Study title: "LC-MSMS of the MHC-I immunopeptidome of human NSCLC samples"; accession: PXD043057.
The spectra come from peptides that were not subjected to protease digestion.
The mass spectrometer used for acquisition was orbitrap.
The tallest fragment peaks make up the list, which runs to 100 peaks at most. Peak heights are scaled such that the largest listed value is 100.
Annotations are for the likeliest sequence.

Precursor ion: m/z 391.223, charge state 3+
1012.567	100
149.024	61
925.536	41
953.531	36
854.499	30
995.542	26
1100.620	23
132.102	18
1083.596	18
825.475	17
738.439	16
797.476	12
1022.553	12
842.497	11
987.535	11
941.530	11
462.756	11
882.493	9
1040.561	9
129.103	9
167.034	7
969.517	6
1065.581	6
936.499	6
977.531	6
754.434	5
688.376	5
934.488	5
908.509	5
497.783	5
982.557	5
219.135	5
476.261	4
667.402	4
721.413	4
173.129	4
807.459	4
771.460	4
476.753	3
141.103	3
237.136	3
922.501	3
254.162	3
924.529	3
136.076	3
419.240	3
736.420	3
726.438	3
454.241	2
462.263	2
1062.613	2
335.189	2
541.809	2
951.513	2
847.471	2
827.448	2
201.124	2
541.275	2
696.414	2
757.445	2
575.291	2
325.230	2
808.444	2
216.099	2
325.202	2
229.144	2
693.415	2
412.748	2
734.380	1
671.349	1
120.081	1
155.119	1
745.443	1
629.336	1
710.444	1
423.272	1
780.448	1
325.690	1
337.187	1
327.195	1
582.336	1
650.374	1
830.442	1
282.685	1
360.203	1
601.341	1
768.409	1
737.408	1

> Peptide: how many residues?
Residues: 11.

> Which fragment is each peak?
1012.567 [a10] | 925.536 [a9] | 953.531 [b9] | 1100.620 [y10] | 132.102 [y1] | 1083.596 [y10-NH3] | 825.475 [b8] | 738.439 [b7] | 797.476 [a8] | 1022.553 [b10-H2O] | 1040.561 [b10] | 936.499 [b9-NH3] | 219.135 [y2] | 667.402 [int(PRLGSR)] | 721.413 [b7-NH3] | 807.459 [b8-H2O] | 141.103 [a2] | 541.809 [y10-H2O++] | 847.471 [y8] | 201.124 [y2-H2O] | 808.444 [b8-NH3] | 325.202 [b3] | 734.380 [y7] | 710.444 [a7] | 582.336 [b6] | 830.442 [y8-NH3]

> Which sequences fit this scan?
APRLGSRSQSL
Match confidence: 99%

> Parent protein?
Phosphatidylinositide phosphatase SAC2 (INPP5F, Q9Y2H2), residues 898 to 908.

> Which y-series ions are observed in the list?
y1, y2, y7, y8 and y10.

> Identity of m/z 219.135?
m/z: 219.135 | Ion: y2 | Description: the last 2 residues (SL), charge 1+